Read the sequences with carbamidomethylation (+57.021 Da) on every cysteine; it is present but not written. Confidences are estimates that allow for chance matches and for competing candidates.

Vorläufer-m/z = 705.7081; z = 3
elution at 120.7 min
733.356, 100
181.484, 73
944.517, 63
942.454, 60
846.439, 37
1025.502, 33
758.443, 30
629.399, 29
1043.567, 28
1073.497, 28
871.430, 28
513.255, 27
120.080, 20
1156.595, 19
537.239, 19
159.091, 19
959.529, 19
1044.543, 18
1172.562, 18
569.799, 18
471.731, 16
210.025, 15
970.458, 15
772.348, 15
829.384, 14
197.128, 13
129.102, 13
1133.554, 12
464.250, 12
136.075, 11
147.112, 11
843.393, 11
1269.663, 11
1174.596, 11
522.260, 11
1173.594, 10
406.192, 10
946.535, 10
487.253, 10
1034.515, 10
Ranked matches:
1. AGSNREDVLTLLLPVMGDSK	probable
PTMs: none
Molecular formula: C90H155N25O31S
Intensity explained: 47%
Backbone bonds with an ion: 9 of 19
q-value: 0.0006
Protein match: 26S proteasome non-ATPase regulatory subunit 2 (PSMD2, Q13200)
Location: 490-509
Taxon: Homo sapiens
Observed mass: 2114.102 Da
Termini: one end was not made by the enzyme
Order not shown by the fragments: A1-V8, P14-V15, G17-S19
Identified fragments: y1-H2O at 129.102, y1 at 147.112, internal-PV at 197.128, y4 at 406.192, b9++ at 471.731, b10-H2O++ at 513.255, b10++ at 522.260, y5 at 537.239, b11-H2O++ at 569.799, y7 at 733.356, b8 at 829.384, y8 at 846.439, b9 at 942.454, y9 at 959.529, b10-H2O at 1025.502, b11 at 1156.595, b12 at 1269.663

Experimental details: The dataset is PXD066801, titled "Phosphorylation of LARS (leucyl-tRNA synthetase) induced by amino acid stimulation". Sample organism: Homo sapiens. Sample conditions: strain: HEK293T; material: cells; genotype: overexpression of FLAG-tagged LARS; extract: anti-FLAG affinity purification, in-gel digest of LARS band. The sample was digested using trypsin. Data acquired on Orbitrap Eclipse.